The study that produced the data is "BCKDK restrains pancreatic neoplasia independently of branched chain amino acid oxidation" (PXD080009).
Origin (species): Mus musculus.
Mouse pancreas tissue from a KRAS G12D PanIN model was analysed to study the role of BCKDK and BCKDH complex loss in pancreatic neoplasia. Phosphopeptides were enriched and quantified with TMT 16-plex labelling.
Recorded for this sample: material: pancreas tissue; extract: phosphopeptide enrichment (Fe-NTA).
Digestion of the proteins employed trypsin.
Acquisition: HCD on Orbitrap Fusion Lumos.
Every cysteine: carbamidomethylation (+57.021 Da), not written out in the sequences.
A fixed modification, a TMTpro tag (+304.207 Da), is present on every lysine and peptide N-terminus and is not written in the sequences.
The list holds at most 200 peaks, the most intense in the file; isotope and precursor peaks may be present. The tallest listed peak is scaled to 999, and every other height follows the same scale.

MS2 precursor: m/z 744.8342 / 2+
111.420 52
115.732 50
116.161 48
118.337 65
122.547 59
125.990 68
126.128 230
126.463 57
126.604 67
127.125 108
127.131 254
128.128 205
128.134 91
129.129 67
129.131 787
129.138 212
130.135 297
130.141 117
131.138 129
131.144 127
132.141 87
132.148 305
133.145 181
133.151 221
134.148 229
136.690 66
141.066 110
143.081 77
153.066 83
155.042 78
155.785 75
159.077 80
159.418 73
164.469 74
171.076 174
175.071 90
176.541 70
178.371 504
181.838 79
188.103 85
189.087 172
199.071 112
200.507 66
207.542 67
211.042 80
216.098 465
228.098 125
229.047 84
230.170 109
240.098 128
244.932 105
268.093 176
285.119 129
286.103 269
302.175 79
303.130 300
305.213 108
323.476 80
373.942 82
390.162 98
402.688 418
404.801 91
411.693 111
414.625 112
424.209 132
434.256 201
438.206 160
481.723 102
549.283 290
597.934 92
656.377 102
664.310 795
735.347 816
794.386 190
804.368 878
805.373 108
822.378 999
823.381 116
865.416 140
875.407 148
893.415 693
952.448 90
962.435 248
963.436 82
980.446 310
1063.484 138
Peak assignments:
reporter 126.128
reporter 127.125
reporter 127.131
reporter 128.128
reporter 128.134
reporter 129.129
reporter 129.131
reporter 129.138
reporter 130.135
reporter 130.141
reporter 131.138
reporter 131.144
reporter 132.141
reporter 132.148
reporter 133.145
reporter 133.151
reporter 134.148
int AS-H2O 141.066
int AS 159.077
int ST-H2O 171.076
y2-H2O 175.071
int SQ-CO 188.103
int ST 189.087
int SQ 216.098
y3-H2O 303.130
cleaved tag 305.213
y4-H2O 390.162
b1 434.256
b2 549.283
b3 664.310
b4 735.347
a5 794.386
b5-H2O 804.368
b5-H2O M+1 805.373
b5 822.378
b5 M+1 823.381
a6 865.416
b6-H2O 875.407
b6 893.415
a7 952.448
b7-H2O 962.435
b7-H2O M+1 963.436
b7 980.446
b8-H2O 1063.484
Putative IDs:
1. EDDASASTSQSS (0.99)
Mass error: -0.7 ppm | Explained intensity: 71% | Backbone bonds with an ion: 7 of 11 | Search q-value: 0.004 | Taxon: Mus musculus | Order taken from the database: T8-S12